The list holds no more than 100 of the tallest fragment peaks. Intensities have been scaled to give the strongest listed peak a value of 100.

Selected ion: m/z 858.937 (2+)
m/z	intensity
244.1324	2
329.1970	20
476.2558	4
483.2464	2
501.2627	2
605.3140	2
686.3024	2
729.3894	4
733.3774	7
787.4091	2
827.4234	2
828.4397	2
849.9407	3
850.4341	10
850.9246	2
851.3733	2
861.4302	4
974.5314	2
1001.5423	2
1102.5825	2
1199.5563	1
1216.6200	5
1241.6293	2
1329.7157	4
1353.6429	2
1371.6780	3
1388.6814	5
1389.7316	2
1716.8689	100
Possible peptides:
- SGDKLNQLQQEFPGR	99%
Modifications: none
Chemical formula: C73H117N23O25
Intensity explained: 39%
Bonds covered: 10 of 14
Neutral mass: 1715.859 Da
Stretches of unproven order: S1-D3, P13-R15
Explained peaks:
y3: 329.1970
y4: 476.2558
y5: 605.3140
y6: 733.3774
y7: 861.4302
y8: 974.5314
y9: 1102.5825
y10: 1216.6200
y11: 1329.7157
y12^2: 729.3894
b5: 501.2627
b11: 1241.6293
b12: 1388.6814
b12-17: 1371.6780
parent-18^2: 849.9407
parent-17^2: 850.4341

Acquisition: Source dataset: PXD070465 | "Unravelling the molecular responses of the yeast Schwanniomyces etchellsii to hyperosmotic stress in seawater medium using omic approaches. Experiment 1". Schwanniomyces etchellsii was grown in freshwater-based (YPD) or seawater-based (SW-YPD) medium and sampled at different growth stages. Proteomes were compared to find molecular features behind its halotolerance. The sample: organism: Schwanniomyces etchellsii; strain: CECT 11406; material: yeast cells. The enzyme used for digestion was trypsin. What were the spectra measured on? TripleTOF 6600+.